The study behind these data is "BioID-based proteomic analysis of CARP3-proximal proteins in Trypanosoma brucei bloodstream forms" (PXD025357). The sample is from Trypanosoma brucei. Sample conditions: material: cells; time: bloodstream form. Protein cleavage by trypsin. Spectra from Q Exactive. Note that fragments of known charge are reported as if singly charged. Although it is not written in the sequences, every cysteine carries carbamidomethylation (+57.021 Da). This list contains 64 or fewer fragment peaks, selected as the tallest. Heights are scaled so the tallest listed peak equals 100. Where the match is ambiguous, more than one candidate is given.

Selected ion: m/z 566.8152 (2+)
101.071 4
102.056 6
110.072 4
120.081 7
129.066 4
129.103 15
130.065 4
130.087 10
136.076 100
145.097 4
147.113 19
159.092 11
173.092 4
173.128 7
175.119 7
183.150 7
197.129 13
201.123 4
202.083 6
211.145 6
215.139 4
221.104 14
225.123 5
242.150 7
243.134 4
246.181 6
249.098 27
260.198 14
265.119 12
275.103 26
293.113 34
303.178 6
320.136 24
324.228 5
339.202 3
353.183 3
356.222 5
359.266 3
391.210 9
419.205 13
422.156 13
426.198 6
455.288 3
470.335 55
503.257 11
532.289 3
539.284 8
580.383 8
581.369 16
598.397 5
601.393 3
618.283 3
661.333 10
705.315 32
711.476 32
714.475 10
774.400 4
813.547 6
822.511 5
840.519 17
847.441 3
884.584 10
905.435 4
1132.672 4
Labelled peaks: 147.113 y1; 260.198 y2; 470.335 y4; 598.397 y5; 711.476 y6; 840.519 y7; 293.113 b2; 422.156 b3; 129.103 y1-H2O; 130.087 y1-NH3; 581.369 y5-NH3; 822.511 y7-H2O; 275.103 b2-H2O; 102.056 a1; 265.119 a2; 183.150 int PI-CO; 211.145 int PI; 215.139 int EI-CO; 225.123 int EI-H2O; 242.150 int IQ; 243.134 int EI; 324.228 int PIL; 339.202 int IQP; 101.071 Imm-Q; 136.076 Imm-Y
Top hit: [Acetyl]-SYEIQPILK
Est. probability: 0.99
Next best: nothing close
Calculated mass: 1131.6176 Da
Precursor mass error: -1.5 ppm
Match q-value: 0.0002
Organism: Trypanosoma brucei
Stretches of unproven order: S1-Y2, P6-I7